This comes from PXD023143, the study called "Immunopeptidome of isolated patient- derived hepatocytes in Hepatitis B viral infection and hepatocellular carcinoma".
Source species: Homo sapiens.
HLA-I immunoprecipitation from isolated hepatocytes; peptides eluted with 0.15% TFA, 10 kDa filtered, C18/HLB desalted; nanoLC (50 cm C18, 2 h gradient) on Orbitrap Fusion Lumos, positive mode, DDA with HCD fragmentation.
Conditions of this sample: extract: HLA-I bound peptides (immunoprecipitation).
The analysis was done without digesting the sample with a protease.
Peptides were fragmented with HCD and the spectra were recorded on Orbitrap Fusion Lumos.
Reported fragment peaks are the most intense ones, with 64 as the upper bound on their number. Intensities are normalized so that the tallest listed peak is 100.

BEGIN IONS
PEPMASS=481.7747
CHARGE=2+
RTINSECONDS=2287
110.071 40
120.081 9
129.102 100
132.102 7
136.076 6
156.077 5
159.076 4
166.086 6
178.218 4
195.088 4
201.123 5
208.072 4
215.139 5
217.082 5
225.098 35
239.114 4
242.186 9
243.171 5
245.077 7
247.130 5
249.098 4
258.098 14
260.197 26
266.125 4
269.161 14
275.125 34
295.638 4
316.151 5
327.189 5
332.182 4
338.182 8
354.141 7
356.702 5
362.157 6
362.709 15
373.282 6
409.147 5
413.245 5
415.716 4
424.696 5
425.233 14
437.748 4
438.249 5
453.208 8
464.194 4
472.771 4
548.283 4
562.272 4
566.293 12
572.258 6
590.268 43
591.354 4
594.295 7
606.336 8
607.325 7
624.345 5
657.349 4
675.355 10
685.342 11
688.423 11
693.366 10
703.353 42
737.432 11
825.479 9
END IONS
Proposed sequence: HHSVEIKI
Match confidence: near certain, 99%
Elemental formula: C43H71N13O12 | Calculated monoisotopic mass: 961.5345 Da | Mass error: +0.3 ppm | Matched intensity: 43% | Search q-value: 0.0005 | Taxon: Homo sapiens | Observed mass: 961.535 Da
Annotation: immonium H at 110.071, y1 at 132.102, y2-H2O at 242.186, y2-NH3 at 243.171, a2 at 247.130, y2 at 260.197, b2 at 275.125, b5²⁺ at 295.638, int SVE at 316.151, b3 at 362.157, y3 at 373.282, y7²⁺ at 413.245, int HSVE at 453.208, prec-H2O²⁺ at 472.771, a5 at 562.272, b5-H2O at 572.258, b5 at 590.268, a6 at 675.355, b6-H2O at 685.342, y6 at 688.423, b6 at 703.353, y7 at 825.479
Apparently also in the isolation window: SHIQGAVHI (2+, m/z 481.26): b2 at 225.098, y2 at 269.161, b3 at 338.182, b6 at 594.295, y6 at 624.345, b7 at 693.366, y7 at 737.432